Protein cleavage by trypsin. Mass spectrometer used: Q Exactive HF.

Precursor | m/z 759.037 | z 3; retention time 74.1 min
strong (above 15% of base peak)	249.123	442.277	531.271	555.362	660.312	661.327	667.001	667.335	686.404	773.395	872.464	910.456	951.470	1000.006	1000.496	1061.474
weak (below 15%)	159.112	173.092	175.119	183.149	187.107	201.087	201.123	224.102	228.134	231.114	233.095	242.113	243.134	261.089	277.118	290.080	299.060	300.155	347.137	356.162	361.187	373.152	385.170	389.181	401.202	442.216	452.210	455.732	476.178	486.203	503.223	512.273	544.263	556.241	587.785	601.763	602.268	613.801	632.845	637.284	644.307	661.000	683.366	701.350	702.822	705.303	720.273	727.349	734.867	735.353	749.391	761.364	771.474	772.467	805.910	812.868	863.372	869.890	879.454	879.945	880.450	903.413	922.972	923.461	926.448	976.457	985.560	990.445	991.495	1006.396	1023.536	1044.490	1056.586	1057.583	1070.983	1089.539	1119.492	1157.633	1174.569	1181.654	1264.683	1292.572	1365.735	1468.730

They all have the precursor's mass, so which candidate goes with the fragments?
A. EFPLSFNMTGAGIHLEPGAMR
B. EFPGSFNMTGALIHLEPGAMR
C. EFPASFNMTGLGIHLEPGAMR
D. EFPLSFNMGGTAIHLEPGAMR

EFPGSFNMTGALIHLEPGAMR, option B.

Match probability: 99%
Explained peaks: 175.12 y1, 224.10 internal-PGS-H2O, 242.11 internal-PGS, 249.12 a2, 277.12 b2, 356.16 b3-H2O, 389.18 internal-FPGS, 455.73 y8^2, 503.22 internal-PGSFN, 512.27 y9^2, 531.27 y5, 632.85 y12^2, 660.31 y6, 667.00 y19^3, 667.34 y19^3 iso1, 683.37 y13^2, 773.40 y7, 805.91 y15^2, 910.46 y8, 951.47 y18^2, 991.50 y19-NH3^2, 1000.01 y19^2, 1023.54 y9, 1264.68 y12, 1365.74 y13
Looks chimeric with: SVC[Carbamidomethyl]EPM[Oxidation]QTGITAIDAMIPIGR/3 at m/z 759.38, with 187.11 b2, 347.14 b3, 442.28 y4, 476.18 b4, 555.36 y5, 686.40 y6, 720.27 b6, 872.46 y8, 1006.40 b9, 1056.59 y10, 1157.63 y11